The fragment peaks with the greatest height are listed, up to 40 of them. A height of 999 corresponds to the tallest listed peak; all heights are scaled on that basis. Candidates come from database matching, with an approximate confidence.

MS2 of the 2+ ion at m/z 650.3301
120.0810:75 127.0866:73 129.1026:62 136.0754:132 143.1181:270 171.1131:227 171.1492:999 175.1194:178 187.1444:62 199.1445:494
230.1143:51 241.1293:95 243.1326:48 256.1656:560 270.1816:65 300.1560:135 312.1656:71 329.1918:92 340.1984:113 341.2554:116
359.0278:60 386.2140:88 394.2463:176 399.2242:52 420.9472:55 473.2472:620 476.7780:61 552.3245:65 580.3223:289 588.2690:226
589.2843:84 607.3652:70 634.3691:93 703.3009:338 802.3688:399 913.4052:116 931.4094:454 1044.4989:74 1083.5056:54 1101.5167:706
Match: VVGLEVDDSGPGR
ID confidence: firm
Theoretical neutral mass: 1298.6466 Da
Precursor mass error: -0.8 ppm
Intensity explained: 78%
Bond coverage: 10 of 12
From protein: DNA replication licensing factor MCM5 (PTSG_07071, F2UDZ1)
Order taken from the database: P11-G12
Assigned peaks: 143.1181 [internal GL-CO], 171.1131 [internal GL], 171.1492 [a2], 175.1194 [y1], 199.1445 [b2], 243.1326 [internal LE], 256.1656 [b3], 270.1816 [internal VGL], 300.1560 [internal GLE], 312.1656 [y3-NH3], 329.1918 [y3], 386.2140 [y4], 399.2242 [internal VGLE], 473.2472 [y5], 588.2690 [y6], 703.3009 [y7], 802.3688 [y8], 913.4052 [y9-H2O], 931.4094 [y9], 1044.4989 [y10], 1083.5056 [y11-H2O], 1101.5167 [y11]

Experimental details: Photoaffinity probe (7.5 µM) labelling with UV crosslinking, then click chemistry to biotin-TAMRA. Streptavidin enrichment with on-bead trypsin/Lys-C digestion, or in-gel digestion. Nano-LC on a 50 cm C18 column, DDA on Q Exactive Plus/HF. Protein cleavage by trypsin.